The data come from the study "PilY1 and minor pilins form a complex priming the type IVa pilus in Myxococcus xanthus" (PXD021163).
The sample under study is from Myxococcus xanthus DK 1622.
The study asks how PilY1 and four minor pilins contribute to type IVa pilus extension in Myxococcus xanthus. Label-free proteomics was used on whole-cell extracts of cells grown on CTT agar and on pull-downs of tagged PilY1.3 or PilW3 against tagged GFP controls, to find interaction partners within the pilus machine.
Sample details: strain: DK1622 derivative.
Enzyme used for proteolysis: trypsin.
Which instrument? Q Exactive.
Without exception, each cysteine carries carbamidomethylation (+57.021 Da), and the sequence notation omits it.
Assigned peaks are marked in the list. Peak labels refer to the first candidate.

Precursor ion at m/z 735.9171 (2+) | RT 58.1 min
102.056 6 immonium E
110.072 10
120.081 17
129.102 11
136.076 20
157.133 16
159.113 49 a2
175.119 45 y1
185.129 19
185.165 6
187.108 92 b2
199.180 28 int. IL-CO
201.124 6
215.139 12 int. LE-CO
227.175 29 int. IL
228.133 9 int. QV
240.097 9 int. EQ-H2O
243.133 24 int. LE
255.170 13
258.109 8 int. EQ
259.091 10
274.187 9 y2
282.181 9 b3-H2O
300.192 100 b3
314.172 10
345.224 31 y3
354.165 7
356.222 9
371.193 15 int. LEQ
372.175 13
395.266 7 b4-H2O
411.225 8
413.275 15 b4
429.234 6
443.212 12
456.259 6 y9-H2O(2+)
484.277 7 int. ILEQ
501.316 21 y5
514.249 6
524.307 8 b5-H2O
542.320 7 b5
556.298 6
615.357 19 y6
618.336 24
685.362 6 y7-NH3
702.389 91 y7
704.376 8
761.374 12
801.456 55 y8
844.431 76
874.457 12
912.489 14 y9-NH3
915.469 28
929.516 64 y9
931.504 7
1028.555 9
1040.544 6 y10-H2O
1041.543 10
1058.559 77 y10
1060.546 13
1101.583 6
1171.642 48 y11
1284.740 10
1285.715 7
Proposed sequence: SVILEQVSNGVAVR
Confidence: very strong
Modified residues: none
Error: -0.4 ppm
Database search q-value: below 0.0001
Protein: Aspartate carbamoyltransferase catalytic subunit (pyrB, Q1D6L9)
Observed mass: 1469.820 Da
Order taken from the database: S1-V2, G10-V11